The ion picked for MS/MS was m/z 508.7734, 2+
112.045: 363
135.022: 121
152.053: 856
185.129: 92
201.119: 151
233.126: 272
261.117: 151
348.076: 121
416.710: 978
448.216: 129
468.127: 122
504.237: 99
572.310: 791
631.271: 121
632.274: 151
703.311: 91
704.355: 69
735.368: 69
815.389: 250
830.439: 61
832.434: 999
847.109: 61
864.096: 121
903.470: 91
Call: IAPYPQAEK (confidence 0.98)
Formula: C47H73N11O14
Calculated mass: 1015.5338 Da
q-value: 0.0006
Residues the ladder does not order: P5-K9
Fragment ions:
  185.129 b2
  416.710 y7++
  572.310 y5
  735.368 y6
  815.389 y7-NH3
  832.434 y7
  903.470 y8

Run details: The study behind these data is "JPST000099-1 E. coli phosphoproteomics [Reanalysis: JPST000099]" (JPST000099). The origin of the sample is Escherichia coli. Sample conditions: extract: phosphopeptide enrichment. For digestion, trypsin was used. Tandem mass spectra were obtained on TripleTOF 5600.